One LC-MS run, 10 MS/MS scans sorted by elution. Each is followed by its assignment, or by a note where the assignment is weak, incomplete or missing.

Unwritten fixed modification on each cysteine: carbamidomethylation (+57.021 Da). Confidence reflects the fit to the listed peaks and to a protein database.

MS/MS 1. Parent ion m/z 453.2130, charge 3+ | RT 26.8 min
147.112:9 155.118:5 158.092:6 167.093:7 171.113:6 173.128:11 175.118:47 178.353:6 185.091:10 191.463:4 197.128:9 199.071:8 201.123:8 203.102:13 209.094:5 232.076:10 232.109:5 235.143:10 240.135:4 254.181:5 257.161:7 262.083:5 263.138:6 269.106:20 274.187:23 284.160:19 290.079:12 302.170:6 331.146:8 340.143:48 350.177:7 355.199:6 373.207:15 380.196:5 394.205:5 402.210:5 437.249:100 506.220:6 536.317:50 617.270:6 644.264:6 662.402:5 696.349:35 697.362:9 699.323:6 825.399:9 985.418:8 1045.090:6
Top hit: TTVACECVYVR, 99%
Error: +0.4 ppm | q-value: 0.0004
Assignments:
437.249 → y3
536.317 → y4
175.118 → y1
696.349 → y5
274.187 → y2
284.160 → b3-H2O
373.207 → b4
203.102 → b2
290.079 → int(CE)
173.128 → int(TV-CO)
185.091 → b2-H2O
232.076 → int(AC)
235.143 → int(VY-CO)
985.418 → y7
201.123 → int(TV)
257.161 → y2-NH3
263.138 → int(VY)
302.170 → b3
355.199 → b4-H2O
644.264 → b6-H2O
158.092 → y1-NH3
171.113 → int(VA)
262.083 → int(CE-CO)

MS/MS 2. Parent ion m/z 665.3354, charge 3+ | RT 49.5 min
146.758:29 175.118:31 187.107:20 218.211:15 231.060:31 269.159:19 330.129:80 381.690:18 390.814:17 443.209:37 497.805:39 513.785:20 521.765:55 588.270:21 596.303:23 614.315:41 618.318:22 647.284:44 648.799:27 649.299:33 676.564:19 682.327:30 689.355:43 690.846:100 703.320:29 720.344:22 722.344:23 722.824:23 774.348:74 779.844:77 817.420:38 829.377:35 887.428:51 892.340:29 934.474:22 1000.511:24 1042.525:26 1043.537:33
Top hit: TGPSSALPGPSPQQASDQLR, 90%
Error: -1.1 ppm | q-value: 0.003
Assignments:
690.846 → y13++
521.765 → y9++
689.355 → y6
614.315 → b7
817.420 → y7
1043.537 → y9 13C
175.118 → y1
682.327 → y13-NH3++
1042.525 → y9
596.303 → b7-H2O
618.318 → y5

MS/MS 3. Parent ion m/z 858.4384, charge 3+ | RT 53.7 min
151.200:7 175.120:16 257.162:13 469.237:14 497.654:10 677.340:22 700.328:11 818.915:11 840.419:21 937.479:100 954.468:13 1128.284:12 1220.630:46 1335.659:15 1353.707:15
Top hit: GGGLGGKPSENVGKDPSVPSFSGSSIR, 60%
Assignments:
937.479 → y9
1220.630 → y12
677.340 → b15++
840.419 → b10
175.120 → y1
1335.659 → y13
469.237 → y9++
954.468 → b11
818.915 → b18++

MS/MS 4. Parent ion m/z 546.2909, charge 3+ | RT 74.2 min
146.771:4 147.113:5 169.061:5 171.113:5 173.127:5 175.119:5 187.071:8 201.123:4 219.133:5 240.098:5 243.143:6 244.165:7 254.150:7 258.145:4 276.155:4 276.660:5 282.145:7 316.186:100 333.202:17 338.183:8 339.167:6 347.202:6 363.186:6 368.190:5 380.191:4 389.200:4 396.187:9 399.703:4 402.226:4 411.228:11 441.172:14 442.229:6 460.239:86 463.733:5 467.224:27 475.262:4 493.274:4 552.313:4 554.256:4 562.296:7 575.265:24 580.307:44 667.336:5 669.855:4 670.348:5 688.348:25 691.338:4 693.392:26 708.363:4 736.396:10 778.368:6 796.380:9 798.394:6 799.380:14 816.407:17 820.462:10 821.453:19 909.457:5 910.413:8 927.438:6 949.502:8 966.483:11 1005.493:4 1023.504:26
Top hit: SIHELLQQIDPSEK, 99%
Error: +2.5 ppm | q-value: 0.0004
Assignments:
460.239 → y4
580.307 → b5
467.224 → b4
693.392 → b6
688.348 → y6
575.265 → y5
821.453 → b7
816.407 → y7
799.380 → y7-NH3
411.228 → b7++
949.502 → b8
338.183 → b3
562.296 → b5-H2O
927.438 → y8-NH3
363.186 → y3
798.394 → y7-H2O
442.229 → y4-H2O
347.202 → b6++
463.733 → y8-H2O++
173.127 → a2
147.113 → y1
380.191 → int(IHE)
552.313 → a5
258.145 → y2-H2O
276.155 → y2
475.262 → b8++
493.274 → int(IHEL)
399.703 → y7-H2O++
402.226 → b7-H2O++
201.123 → b2

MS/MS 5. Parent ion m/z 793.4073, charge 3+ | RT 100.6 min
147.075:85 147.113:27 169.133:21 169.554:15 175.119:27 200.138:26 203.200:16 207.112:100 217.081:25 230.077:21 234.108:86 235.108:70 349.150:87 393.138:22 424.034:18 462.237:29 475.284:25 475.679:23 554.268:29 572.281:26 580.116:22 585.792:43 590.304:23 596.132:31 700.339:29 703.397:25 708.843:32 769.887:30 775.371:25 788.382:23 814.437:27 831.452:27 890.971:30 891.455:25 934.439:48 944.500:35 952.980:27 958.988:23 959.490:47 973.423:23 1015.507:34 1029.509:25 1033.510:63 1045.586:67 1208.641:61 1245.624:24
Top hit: AYNIHTYAVHYTLQLDNTIK, 99%
Error: -2.8 ppm | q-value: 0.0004
Assignments:
207.112 → a2
349.150 → b3
235.108 → b2
1045.586 → y9
1033.510 → b9
1208.641 → y10
934.439 → b8
959.490 → y16++ 13C
585.792 → b10++
1015.507 → b9-H2O
708.843 → b12-H2O++
462.237 → b4
700.339 → b6
831.452 → y7
814.437 → y7-NH3
147.113 → y1
475.284 → y4
703.397 → y6
958.988 → y16++
230.077 → int(DN)

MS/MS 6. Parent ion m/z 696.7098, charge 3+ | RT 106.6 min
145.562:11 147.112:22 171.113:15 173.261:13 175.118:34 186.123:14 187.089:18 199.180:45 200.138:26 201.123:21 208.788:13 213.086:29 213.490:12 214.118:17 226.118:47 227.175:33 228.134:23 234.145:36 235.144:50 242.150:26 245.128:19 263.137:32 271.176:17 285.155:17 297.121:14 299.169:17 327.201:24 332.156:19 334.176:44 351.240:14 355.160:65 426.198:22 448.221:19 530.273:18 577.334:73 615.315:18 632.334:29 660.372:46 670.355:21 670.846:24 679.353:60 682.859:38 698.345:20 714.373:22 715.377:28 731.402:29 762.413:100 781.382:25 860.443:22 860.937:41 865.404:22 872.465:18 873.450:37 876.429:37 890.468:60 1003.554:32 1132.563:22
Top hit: VYAVNIAPQEIQGQPFVSK, 99%
Error: +1.2 ppm | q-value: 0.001
Assignments:
762.413 → y7
577.334 → y5
355.160 → int(PQE)
890.468 → y8
679.353 → y12++
235.144 → a2
226.118 → int(PQ)
660.372 → b6
334.176 → b3
873.450 → y8-NH3
234.145 → y2
1003.554 → y9
263.137 → b2
731.402 → b7
242.150 → int(IQ)
200.138 → int(NI-CO)
327.201 → int(VNI)
670.846 → y12-NH3++
228.134 → int(NI)
426.198 → int(APQE)
147.112 → y1
714.373 → b7-NH3
670.355 → y12-H2O++
245.128 → b2-H2O
448.221 → int(YAVN)
872.465 → y8-H2O
214.118 → int(VN)
299.169 → int(NIA)
285.155 → int(AVN)
171.113 → int(AV)
186.123 → int(VN-CO)

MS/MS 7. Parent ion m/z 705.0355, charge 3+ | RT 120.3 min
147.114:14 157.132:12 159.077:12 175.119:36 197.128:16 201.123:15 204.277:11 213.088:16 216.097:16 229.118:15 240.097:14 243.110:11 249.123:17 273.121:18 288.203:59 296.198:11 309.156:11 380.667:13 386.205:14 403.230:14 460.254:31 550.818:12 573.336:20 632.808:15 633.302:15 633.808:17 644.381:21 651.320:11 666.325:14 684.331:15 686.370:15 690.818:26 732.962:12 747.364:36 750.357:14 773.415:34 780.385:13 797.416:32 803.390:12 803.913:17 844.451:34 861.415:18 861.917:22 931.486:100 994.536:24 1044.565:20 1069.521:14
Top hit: EQLNQAISGQISAEAIGDLR, 99%
Error: +1.7 ppm | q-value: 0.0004
Assignments:
931.486 → y9
288.203 → y2
175.119 → y1
773.415 → y7
844.451 → y8
797.416 → b7
460.254 → y4
573.336 → y5
1044.565 → y10
273.121 → int(SGQ)
229.118 → int(DL)
201.123 → int(IS)
684.331 → b6
240.097 → b2-H2O
403.230 → y3
666.325 → b6-H2O
386.205 → y3-NH3
1069.521 → b10
780.385 → b7-NH3
159.077 → int(SA)
243.110 → int(NQ)

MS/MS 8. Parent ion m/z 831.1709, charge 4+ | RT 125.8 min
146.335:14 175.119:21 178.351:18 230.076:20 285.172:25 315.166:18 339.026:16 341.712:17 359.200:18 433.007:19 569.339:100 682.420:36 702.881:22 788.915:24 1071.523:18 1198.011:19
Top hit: GDGLEQSGTLIPNHSQHEPVWSNGVLPISPR, 60%
Assignments:
569.339 → y5
682.420 → y6
285.172 → y5++
702.881 → y13-NH3++
175.119 → y1
230.076 → b3
1071.523 → b11
359.200 → y3
341.712 → y6++

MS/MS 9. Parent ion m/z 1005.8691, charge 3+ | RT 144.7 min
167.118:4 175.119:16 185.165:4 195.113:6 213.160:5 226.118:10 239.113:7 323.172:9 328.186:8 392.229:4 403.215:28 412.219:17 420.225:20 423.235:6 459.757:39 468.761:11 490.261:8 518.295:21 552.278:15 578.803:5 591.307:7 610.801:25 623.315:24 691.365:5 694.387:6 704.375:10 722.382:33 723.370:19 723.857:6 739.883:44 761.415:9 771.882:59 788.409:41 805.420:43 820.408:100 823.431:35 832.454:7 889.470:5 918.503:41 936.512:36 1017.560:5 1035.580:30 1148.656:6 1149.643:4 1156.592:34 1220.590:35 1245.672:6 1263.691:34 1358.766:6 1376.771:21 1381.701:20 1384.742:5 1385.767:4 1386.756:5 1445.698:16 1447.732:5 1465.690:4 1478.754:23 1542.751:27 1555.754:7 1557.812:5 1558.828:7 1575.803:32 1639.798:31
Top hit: HTALEAVTIVLDLPPPQPGSM[+15.9949]AGLTSIDR, 95%
Error: +3.6 ppm | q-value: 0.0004
Assignments:
820.408 → y16++
771.882 → y15++
739.883 → y15-CH4SO++
805.420 → b8-H2O
788.409 → y16-CH4SO++
918.503 → b9-H2O
459.757 → b9-H2O++
936.512 → b9
1220.590 → y12
823.431 → b8
1156.592 → b23++
1263.691 → b12
722.382 → b7
1575.803 → y16-CH4SO
1639.798 → y16
1035.580 → b10
403.215 → b8-H2O++
1542.751 → y15
610.801 → y12++
623.315 → b6
1478.754 → y15-CH4SO
1376.771 → b13
518.295 → b10++
1381.701 → y14-CH4SO
420.225 → int(PPPQ)
412.219 → b8++
1445.698 → y14
175.119 → y1
552.278 → b5
468.761 → b9++
226.118 → int(PQ)
704.375 → b7-H2O
323.172 → int(PPQ)
761.415 → y7
328.186 → int(VLD)
490.261 → y4
239.113 → b2
832.454 → y8
591.307 → y5
1148.656 → b11
694.387 → a7
195.113 → int(PP)
1245.672 → b12-H2O
1358.766 → b13-H2O
423.235 → b4
578.803 → y12-CH4SO++
213.160 → int(IV)
1017.560 → b10-H2O
185.165 → int(IV-CO)
167.118 → int(PP-CO)

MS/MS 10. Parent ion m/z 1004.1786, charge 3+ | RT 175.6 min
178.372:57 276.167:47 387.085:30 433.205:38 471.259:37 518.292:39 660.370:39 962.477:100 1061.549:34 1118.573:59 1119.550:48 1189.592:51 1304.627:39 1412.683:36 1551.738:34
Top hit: QLFVATPTTIECVFVDAGVSEIDIETR, 90%
Error: +4.5 ppm | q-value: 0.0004
Assignments:
962.477 → y8
1118.573 → y10
1189.592 → y11
276.167 → y2
518.292 → y4
660.370 → b6
1304.627 → y12
433.205 → int(FVDA)
471.259 → b4-NH3
1061.549 → y9

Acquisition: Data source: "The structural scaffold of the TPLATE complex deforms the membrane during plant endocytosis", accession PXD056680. Species of origin: Arabidopsis thaliana. Cleaved with trypsin.